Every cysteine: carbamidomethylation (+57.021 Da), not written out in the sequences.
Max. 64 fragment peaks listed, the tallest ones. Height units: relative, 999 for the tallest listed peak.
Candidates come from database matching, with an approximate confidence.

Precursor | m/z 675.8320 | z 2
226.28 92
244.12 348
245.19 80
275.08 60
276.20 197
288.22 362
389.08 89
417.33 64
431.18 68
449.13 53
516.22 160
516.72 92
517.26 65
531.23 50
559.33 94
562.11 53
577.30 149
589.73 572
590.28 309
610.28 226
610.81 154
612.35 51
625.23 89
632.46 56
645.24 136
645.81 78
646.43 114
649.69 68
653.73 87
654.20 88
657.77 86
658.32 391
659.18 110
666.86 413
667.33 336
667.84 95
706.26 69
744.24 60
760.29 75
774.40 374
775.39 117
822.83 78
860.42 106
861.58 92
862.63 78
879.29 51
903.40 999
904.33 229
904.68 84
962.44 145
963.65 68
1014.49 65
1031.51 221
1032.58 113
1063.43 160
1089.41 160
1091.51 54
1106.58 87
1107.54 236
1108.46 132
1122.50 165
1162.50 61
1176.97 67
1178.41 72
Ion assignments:
288.22 y2
417.33 y3
431.18 b4-NH3
516.22 y8^2+
531.23 y4
559.33 b5-H2O
577.30 b5
589.73 y9^2+
625.23 y10^2+
645.24 y5
666.86 prec-H2O^2+
706.26 b6
774.40 y6
775.39 y6 13C
903.40 y7
904.33 y7 13C
1014.49 y8-NH3
1031.51 y8
1032.58 y8 13C
1063.43 b9
Possible sequences:
- TAFKEENNELR: 99%
Formula: C57H91N17O21
Explained intensity: 46%
Observed mass: 1349.649 Da
Order not shown by the fragments: L10-R11

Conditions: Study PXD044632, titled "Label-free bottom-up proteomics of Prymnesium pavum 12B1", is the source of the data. Organism(s): Prymnesium parvum. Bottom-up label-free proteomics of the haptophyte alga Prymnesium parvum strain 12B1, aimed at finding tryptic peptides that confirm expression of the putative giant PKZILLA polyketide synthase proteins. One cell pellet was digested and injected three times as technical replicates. The sample: strain: 12B1; material: lyophilized cell pellet; extract: tryptic peptides (urea/SDS lysate). Proteolytic enzyme: trypsin. Data were collected with CID fragmentation on Orbitrap Fusion. Expect fragment mass errors of up to 0.5 m/z.